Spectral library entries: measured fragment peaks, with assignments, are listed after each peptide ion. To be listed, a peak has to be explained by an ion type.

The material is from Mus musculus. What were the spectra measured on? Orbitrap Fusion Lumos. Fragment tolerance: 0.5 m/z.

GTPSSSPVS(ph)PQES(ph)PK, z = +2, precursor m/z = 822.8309
129.09 396 y1-18
147.10 227 y1
159.05 157 b2
226.16 301 y2-18
238.10 254 b3-18
244.14 553 y2
313.25 390 y3-98
343.19 134 b4
393.19 136 y3-18
411.30 216 y3
442.18 261 y4-98
466.88 321 y7^2
499.13 173 b6-18
570.37 133 y5-98
667.37 666 y6-98
765.32 565 y6
834.38 452 y7-98
932.51 999 y7
933.55 501 y7 13C
1030.50 785 y9-98
1117.62 167 y10-98
1128.53 162 y9
1204.59 208 y11-98
1291.63 166 y12-98
Est. probability: 0.95